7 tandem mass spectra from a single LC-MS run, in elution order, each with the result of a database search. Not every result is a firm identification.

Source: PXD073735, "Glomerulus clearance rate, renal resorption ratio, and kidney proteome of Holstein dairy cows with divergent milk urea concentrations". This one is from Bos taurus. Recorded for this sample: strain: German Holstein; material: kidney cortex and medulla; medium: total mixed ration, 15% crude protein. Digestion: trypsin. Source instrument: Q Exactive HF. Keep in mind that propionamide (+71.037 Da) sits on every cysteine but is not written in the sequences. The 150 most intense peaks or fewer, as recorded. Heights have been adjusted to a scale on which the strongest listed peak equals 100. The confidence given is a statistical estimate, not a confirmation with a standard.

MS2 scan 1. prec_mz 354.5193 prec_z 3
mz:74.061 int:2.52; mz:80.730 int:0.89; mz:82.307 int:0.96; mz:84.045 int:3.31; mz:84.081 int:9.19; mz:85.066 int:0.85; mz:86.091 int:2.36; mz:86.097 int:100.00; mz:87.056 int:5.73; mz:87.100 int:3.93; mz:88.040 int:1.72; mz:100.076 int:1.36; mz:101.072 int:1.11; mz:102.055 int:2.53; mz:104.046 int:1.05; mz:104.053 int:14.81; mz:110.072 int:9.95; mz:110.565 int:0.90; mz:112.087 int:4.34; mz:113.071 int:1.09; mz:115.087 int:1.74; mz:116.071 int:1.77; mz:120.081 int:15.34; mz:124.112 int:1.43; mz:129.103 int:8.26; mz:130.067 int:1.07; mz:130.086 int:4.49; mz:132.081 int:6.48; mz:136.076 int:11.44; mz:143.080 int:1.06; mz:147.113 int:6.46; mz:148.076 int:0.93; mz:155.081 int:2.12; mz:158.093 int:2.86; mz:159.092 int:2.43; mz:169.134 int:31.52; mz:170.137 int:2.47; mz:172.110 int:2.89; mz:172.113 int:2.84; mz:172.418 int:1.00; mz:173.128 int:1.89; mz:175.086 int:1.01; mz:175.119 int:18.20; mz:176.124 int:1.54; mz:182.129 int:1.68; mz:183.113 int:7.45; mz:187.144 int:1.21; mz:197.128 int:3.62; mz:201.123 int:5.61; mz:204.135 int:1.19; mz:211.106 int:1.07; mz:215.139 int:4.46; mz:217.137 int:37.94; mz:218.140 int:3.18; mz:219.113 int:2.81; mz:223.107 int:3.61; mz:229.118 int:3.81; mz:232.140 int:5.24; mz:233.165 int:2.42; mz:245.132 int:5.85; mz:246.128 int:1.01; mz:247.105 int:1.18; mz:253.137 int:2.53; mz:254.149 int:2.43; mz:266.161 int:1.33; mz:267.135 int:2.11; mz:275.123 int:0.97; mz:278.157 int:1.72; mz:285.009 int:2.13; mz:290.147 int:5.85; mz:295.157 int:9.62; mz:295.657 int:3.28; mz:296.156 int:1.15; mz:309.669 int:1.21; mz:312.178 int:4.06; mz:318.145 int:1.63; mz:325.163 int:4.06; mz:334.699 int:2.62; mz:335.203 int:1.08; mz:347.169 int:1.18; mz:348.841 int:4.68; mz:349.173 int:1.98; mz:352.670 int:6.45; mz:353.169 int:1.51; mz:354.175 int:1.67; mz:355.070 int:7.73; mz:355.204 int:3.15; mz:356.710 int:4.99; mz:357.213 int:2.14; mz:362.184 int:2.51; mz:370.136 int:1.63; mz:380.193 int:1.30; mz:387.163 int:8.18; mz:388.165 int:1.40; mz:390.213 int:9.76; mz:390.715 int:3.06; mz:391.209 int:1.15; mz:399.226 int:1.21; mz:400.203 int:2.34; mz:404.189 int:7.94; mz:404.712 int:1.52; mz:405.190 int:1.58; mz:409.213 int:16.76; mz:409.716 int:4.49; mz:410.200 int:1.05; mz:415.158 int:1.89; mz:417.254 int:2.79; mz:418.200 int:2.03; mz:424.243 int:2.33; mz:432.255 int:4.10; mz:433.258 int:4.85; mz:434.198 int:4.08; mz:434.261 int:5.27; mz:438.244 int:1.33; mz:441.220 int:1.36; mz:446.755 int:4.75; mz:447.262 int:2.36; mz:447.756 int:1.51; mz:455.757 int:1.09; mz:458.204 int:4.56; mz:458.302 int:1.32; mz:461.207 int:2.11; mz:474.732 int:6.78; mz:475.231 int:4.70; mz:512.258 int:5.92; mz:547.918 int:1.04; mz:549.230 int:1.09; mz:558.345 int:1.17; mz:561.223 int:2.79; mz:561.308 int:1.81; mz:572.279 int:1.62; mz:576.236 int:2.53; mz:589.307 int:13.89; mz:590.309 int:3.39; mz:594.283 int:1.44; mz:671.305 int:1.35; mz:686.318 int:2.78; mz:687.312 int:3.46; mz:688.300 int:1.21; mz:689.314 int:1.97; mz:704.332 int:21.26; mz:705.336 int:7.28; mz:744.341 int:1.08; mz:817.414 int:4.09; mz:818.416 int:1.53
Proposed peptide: LMLDGDRNK (confidence 99%)
Elemental formula: C43H76N14O15S
Calculated monoisotopic mass: 1060.5335 Da
Residues the ladder does not order: G5-D6, R7-N8
Peak labels: 147.113: y1, 74.061: y1^2+, 417.254: y3, 589.307: y5, 295.157: y5^2+, 704.332: y6, 352.670: y6^2+, 817.414: y7, 409.213: y7^2+, 474.732: y8^2+, 245.132: b2, 129.103: y1-18, 130.086: y1-17, 572.279: y5-17, 686.318: y6-18, 687.312: y6-17, 400.203: y7-18^2+, 512.258: b5-18, 217.137: a2, 348.841: prec-17^3+, 201.123: internal LD-28, 229.118: internal LD, 84.081: Imm-K-17, 86.097: Imm-L/I, 87.056: Imm-N, 88.040: Imm-D, 104.053: Imm-M, 112.087: Imm-R-17, 87.100: Imm-L/I 13C, 218.140: a2 13C, 295.657: y5^2+ 13C, 296.156: y5^2+ 13C2, 349.173: prec-17^3+ 13C, 353.169: y6^2+ 13C, 409.716: y7^2+ 13C, 475.231: y8^2+ 13C, 590.309: y5 13C, 705.336: y6 13C, 818.416: y7 13C

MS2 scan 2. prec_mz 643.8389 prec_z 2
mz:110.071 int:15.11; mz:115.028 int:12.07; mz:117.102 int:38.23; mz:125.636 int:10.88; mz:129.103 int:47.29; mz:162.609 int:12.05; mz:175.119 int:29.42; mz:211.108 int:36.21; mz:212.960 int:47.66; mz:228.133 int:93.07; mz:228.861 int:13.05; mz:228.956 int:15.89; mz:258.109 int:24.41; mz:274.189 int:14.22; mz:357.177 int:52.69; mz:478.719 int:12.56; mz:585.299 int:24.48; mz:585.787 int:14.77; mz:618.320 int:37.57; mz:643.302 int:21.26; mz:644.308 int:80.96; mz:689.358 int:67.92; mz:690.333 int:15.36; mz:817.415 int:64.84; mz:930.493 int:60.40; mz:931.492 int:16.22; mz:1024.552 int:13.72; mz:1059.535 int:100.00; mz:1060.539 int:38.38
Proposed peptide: VQELQASQEVR (confidence 99%)
Elemental formula: C53H91N17O20
Calculated monoisotopic mass: 1285.6626 Da
Residues the ladder does not order: V1-Q2, S7-E9
Peak labels: 175.119: y1, 274.189: y2, 618.320: y5, 689.358: y6, 817.415: y7, 930.493: y8, 1059.535: y9, 228.133: b2, 357.177: b3, 585.299: y10-18^2+, 585.787: y10-17^2+, 211.108: b2-17, 258.109: internal QE, 931.492: y8 13C, 1060.539: y9 13C

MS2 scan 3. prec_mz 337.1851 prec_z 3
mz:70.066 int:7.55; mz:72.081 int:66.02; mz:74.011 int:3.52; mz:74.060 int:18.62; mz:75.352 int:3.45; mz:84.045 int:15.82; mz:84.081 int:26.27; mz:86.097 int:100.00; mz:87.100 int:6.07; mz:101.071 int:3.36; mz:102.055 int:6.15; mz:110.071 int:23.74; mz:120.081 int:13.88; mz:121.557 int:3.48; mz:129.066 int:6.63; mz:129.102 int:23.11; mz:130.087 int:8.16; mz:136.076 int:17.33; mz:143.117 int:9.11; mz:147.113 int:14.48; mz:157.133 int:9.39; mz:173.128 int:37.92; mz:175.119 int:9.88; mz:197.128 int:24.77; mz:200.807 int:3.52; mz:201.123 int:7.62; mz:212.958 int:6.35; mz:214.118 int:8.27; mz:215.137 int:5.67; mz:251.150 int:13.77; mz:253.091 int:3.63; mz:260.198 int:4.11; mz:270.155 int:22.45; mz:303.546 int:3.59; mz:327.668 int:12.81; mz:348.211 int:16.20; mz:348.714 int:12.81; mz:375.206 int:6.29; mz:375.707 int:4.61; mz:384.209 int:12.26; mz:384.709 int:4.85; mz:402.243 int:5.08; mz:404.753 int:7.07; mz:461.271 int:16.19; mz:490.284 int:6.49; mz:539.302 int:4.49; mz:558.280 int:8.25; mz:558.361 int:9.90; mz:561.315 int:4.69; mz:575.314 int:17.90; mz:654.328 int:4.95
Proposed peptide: EILDHLNR (confidence 98%)
Elemental formula: C43H72N14O14
Calculated monoisotopic mass: 1008.5352 Da
Residues the ladder does not order: E1-I2, L6-N7
Peak labels: 175.119: y1, 402.243: y3, 539.302: y4, 270.155: y4^2+, 654.328: y5, 327.668: y5^2+, 384.209: y6^2+, 375.206: y6-18^2+, 102.055: a1, 215.137: a2, 84.045: Imm-E-18, 86.097: Imm-L/I, 110.071: Imm-H, 87.100: Imm-L/I 13C, 375.707: y6-18^2+ 13C, 384.709: y6^2+ 13C

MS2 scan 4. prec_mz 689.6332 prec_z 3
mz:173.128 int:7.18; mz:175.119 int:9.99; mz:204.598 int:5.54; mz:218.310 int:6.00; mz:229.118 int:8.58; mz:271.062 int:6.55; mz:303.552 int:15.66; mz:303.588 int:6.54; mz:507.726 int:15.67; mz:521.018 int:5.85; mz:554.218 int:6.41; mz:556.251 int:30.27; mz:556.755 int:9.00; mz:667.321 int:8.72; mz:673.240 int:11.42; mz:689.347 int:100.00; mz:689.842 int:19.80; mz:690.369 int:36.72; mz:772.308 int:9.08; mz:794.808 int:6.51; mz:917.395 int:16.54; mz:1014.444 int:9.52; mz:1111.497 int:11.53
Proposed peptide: [Acetyl]-ASEDNNVPSPPPTGDDGGGGGK (confidence 60%)
Peak labels: 917.395: y11, 1014.444: y12, 507.726: y12^2+, 1111.497: y13, 556.251: y13^2+, 673.240: b6, 772.308: b7, 556.755: y13^2+ 13C

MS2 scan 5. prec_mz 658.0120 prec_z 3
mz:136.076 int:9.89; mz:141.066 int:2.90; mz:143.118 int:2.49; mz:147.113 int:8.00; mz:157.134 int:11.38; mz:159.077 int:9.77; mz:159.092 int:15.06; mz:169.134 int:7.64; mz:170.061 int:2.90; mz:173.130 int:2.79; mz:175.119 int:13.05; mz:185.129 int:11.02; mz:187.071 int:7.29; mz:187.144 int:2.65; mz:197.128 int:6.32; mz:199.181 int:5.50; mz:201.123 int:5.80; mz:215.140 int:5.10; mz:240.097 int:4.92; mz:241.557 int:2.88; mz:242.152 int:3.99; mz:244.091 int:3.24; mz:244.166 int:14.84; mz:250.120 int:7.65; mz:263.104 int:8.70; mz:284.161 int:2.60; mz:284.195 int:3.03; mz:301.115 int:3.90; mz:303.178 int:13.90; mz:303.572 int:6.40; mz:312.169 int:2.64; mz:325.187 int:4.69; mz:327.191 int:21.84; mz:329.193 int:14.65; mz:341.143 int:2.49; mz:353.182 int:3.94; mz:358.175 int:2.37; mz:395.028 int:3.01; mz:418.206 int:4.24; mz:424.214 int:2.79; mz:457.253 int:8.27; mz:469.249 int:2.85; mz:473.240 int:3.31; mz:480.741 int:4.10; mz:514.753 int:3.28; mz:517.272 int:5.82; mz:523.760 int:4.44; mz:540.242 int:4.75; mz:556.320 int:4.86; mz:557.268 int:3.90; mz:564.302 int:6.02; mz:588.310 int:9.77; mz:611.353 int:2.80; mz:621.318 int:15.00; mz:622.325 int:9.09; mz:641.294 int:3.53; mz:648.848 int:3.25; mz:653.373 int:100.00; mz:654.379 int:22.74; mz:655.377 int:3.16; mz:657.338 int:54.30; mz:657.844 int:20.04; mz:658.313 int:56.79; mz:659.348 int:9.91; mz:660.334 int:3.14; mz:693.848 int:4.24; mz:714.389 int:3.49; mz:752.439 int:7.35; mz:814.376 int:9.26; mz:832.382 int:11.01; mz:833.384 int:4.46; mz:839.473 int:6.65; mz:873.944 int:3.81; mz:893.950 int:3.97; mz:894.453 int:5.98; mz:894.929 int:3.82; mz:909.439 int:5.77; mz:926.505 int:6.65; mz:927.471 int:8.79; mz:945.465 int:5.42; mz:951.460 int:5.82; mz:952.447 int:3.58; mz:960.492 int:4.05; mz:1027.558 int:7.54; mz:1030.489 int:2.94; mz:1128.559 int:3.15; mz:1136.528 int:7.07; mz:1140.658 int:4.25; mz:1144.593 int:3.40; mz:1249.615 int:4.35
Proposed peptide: FDTGSGPAVLTSSVPVQPGR (confidence 99%)
Elemental formula: C86H138N24O29
Calculated monoisotopic mass: 1971.0062 Da
Residues the ladder does not order: F1-D2, T3-V9, P18-G19
Peak labels: 175.119: y1, 329.193: y3, 457.253: y4, 556.320: y5, 653.373: y6, 327.191: y6^2+, 752.439: y7, 839.473: y8, 926.505: y9, 1027.558: y10, 263.104: b2, 832.382: b9, 945.465: b10, 312.169: y3-17, 611.353: y12-18^2+, 814.376: b9-18, 141.066: internal TG-18, 159.077: internal TG, 169.134: internal VP-28, 187.144: internal LT-28, 197.128: internal VP, 215.140: internal LT, 284.161: internal SVP, 284.195: internal AVL, 325.187: internal PVQ, 654.379: y6 13C, 655.377: y6 13C2, 833.384: b9 13C

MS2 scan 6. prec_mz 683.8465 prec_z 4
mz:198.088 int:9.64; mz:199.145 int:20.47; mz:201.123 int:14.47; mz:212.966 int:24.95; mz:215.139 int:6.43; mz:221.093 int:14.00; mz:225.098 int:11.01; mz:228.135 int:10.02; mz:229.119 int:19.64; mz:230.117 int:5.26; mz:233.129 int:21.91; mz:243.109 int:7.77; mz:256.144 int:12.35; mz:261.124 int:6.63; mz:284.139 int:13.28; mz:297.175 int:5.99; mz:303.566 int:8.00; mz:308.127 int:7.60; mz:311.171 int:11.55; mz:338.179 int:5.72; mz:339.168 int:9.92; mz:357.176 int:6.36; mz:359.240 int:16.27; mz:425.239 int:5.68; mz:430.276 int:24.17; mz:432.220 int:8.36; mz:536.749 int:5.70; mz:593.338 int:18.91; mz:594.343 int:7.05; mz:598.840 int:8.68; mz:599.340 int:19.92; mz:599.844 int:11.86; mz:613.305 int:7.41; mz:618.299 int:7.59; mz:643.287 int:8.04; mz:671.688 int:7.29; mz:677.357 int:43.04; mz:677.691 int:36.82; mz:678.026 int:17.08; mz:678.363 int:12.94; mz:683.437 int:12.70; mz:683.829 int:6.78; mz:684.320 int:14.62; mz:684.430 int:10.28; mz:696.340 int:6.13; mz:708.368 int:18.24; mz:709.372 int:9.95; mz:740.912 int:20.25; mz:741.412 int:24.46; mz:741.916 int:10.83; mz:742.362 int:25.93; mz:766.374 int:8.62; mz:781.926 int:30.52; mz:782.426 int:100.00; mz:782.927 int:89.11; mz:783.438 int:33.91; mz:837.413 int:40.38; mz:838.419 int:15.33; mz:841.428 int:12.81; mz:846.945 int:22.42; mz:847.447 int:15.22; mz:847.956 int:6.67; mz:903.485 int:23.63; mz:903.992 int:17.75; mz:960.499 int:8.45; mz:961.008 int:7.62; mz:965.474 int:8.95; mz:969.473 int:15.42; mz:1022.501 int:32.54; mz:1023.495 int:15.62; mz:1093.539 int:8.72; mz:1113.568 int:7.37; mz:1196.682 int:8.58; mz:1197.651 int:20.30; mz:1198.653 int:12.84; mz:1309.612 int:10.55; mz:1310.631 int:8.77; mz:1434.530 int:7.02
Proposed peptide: VVLDGEEVQIDILDTAGQEDYAAIR (confidence 99%)
Elemental formula: C118H190N30O44
Calculated monoisotopic mass: 2731.3552 Da
Residues the ladder does not order: L3-E7, I10-L13, D14-T15, A23-R25
Peak labels: 359.240: y3, 430.276: y4, 593.338: y5, 297.175: y5^2+, 708.368: y6, 837.413: y7, 965.474: y8, 1022.501: y9, 1093.539: y10, 1309.612: y12, 199.145: b2, 742.362: b7, 841.428: b8, 969.473: b9, 339.168: internal EVQ-18, 357.176: internal EVQ, 594.343: y5 13C, 709.372: y6 13C, 838.419: y7 13C

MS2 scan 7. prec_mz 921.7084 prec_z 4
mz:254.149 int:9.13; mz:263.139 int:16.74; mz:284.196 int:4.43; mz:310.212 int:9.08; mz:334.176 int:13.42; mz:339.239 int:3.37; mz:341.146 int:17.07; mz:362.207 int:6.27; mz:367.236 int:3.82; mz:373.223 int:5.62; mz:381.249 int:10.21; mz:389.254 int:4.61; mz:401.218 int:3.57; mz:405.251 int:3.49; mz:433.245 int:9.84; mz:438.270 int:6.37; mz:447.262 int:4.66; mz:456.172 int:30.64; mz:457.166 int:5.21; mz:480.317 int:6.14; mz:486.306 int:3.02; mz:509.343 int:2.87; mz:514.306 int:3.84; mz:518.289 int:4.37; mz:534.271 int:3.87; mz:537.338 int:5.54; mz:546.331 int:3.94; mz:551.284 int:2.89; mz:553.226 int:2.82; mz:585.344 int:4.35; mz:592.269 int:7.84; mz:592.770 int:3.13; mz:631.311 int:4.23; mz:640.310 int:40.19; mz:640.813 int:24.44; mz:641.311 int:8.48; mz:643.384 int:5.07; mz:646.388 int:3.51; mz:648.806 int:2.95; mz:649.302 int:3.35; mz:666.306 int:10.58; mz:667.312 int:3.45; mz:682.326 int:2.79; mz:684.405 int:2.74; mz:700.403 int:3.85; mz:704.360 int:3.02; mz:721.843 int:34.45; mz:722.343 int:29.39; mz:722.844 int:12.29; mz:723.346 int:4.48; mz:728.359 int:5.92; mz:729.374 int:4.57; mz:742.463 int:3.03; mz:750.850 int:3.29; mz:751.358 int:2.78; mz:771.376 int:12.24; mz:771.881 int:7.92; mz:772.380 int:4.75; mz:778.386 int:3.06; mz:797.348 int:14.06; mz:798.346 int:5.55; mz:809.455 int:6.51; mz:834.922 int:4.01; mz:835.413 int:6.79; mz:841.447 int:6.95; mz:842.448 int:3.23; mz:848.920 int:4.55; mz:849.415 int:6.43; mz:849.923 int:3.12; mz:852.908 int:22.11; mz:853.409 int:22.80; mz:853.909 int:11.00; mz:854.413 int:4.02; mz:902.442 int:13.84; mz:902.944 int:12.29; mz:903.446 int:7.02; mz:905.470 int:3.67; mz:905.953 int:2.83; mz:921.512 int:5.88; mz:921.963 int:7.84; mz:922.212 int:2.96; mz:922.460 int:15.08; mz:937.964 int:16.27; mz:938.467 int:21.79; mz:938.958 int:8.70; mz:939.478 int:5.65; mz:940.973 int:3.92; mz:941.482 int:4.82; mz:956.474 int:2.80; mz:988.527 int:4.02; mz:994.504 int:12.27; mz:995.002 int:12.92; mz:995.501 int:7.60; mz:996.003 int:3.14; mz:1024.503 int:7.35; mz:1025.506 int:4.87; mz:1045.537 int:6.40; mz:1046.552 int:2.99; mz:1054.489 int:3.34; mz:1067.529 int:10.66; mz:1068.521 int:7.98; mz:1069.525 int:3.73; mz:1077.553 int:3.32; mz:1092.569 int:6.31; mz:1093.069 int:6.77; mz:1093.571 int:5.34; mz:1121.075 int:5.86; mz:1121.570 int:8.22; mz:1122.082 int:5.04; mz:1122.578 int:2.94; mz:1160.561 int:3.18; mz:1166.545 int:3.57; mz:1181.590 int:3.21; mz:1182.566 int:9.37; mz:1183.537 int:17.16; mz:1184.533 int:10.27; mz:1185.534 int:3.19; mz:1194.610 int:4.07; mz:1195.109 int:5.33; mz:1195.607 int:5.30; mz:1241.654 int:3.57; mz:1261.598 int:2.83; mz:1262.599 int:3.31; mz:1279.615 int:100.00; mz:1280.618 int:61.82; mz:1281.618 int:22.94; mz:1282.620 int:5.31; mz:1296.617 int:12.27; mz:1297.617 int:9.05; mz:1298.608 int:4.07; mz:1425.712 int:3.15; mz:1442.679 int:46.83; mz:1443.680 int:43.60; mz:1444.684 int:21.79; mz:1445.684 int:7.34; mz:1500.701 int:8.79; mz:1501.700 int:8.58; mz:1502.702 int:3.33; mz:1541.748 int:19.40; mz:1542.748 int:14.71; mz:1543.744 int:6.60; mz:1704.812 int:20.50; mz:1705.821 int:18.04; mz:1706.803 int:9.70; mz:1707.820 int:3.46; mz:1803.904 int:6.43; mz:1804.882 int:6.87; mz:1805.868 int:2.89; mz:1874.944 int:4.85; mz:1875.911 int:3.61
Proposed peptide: DPQDPIMKEEIFGPVLAVYVYPDEEYKETLR (confidence 99%)
Elemental formula: C169H255N37O53S
Calculated monoisotopic mass: 3682.8117 Da
Residues the ladder does not order: D1-Q3, K8-E9, P14-V15, T29-R31
Peak labels: 389.254: y3, 518.289: y4, 646.388: y5, 809.455: y6, 1067.529: y8, 534.271: y8^2+, 1182.566: y9, 1279.615: y10, 640.310: y10^2+, 1442.679: y11, 721.843: y11^2+, 1541.748: y12, 771.376: y12^2+, 1704.812: y13, 852.908: y13^2+, 902.442: y14^2+, 937.964: y15^2+, 994.504: y16^2+, 1092.569: y18^2+, 1121.075: y19^2+, 1194.610: y20^2+, 341.146: b3, 456.172: b4, 553.226: b5, 666.306: b6, 797.348: b7, 1054.489: b9, 1183.537: b10, 592.269: b10^2+, 1296.617: b11, 648.806: b11^2+, 1500.701: b13, 750.850: b13^2+, 848.920: b15^2+, 905.470: b16^2+, 940.973: b17^2+, 1261.598: y10-18, 1262.599: y10-17, 631.311: y10-18^2+, 254.149: internal GPV, 263.139: internal VY, 284.196: internal VLA, 310.212: internal PVL, 334.176: internal AVY, 362.207: internal VYV, 367.236: internal GPVL, 381.249: internal PVLA, 401.218: internal FGPV, 433.245: internal AVYV, 447.262: internal LAVY, 480.317: internal PVLAV, 551.284: internal PQDPI, 643.384: internal PVLAVY, 682.326: internal PQDPIM, 592.770: b10^2+ 13C, 640.813: y10^2+ 13C, 641.311: y10^2+ 13C2, 649.302: b11^2+ 13C, 667.312: b6 13C, 722.343: y11^2+ 13C, 722.844: y11^2+ 13C2, 723.346: y11^2+ 13C3, 751.358: b13^2+ 13C, 771.881: y12^2+ 13C, 772.380: y12^2+ 13C2, 798.346: b7 13C, 849.415: b15^2+ 13C, 849.923: b15^2+ 13C2, 853.409: y13^2+ 13C, 853.909: y13^2+ 13C2, 854.413: y13^2+ 13C3, 902.944: y14^2+ 13C, 903.446: y14^2+ 13C2, 938.467: y15^2+ 13C, 941.482: b17^2+ 13C, 995.002: y16^2+ 13C, 995.501: y16^2+ 13C2, 996.003: y16^2+ 13C3, 1093.069: y18^2+ 13C, 1093.571: y18^2+ 13C2, 1121.570: y19^2+ 13C, 1184.533: b10 13C, 1185.534: b10 13C2, 1195.109: y20^2+ 13C, 1195.607: y20^2+ 13C2, 1280.618: y10 13C, 1281.618: y10 13C2, 1282.620: y10 13C3, 1297.617: b11 13C, 1443.680: y11 13C, 1444.684: y11 13C2, 1445.684: y11 13C3, 1501.700: b13 13C, 1502.702: b13 13C2, 1542.748: y12 13C, 1543.744: y12 13C2, 1705.821: y13 13C